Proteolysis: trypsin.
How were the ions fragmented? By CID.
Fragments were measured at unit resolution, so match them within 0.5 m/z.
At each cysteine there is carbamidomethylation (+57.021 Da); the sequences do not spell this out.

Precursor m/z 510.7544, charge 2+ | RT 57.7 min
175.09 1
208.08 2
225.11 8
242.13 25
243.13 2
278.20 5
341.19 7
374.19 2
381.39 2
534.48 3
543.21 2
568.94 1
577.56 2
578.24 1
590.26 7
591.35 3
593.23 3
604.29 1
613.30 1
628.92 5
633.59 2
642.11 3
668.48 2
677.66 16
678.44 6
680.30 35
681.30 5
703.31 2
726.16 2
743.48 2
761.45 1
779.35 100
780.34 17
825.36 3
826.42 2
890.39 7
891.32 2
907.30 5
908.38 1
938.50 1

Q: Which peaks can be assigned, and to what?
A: y7 at 779.35, y6 at 680.30, b2 at 242.13, y7 isotope at 780.34, b2-NH3 at 225.11, y8-NH3 at 890.39, b3 at 341.19, y6 isotope at 681.30, y2 at 278.20, y8 at 907.30, y5 at 593.23, y8-NH3 isotope at 891.32, b5 at 543.21, y8 isotope at 908.38

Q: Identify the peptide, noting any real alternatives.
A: IQVSDAEMK (high)

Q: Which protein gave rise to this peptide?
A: peptidylprolyl isomerase (B9G79_00065, A0A1Z3N3N2, Bdellovibrio bacteriovorus), residues 106 to 114.

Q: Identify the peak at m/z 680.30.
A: For m/z 680.30, the assignment is y6: the last 6 residues (SDAEMK), charge 1+.

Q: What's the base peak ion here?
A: Peak m/z 779.35 -> y7: the last 7 residues (VSDAEMK), charge 1+.